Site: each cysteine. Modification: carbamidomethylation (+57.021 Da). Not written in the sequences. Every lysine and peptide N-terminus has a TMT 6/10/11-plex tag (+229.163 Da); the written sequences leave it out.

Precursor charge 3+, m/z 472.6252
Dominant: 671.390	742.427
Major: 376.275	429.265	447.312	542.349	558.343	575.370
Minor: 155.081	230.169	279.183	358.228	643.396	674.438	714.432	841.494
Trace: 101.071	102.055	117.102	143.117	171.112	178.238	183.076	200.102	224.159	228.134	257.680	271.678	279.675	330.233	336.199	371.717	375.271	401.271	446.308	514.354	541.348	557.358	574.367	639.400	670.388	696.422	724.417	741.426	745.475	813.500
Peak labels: 376.275 (y1), 674.438 (y4), 429.265 (b2), 742.427 (b5), 724.417 (b5-H2O), 401.271 (a2), 714.432 (a5), 101.071 (immonium Q), 102.055 (immonium E), 230.169 (intact tag)
Match: AQAELNALK (70%) / AQAELNLAK (15%) / another sequence or form (15%)
These differ by one swap of neighbours.
Precursor neutral mass: 1414.854 Da

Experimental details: Sample origin: Felis catus. Sample conditions: material: kidney cortex. Peptides were generated by digestion with trypsin. The measurements were made on Orbitrap Fusion Lumos.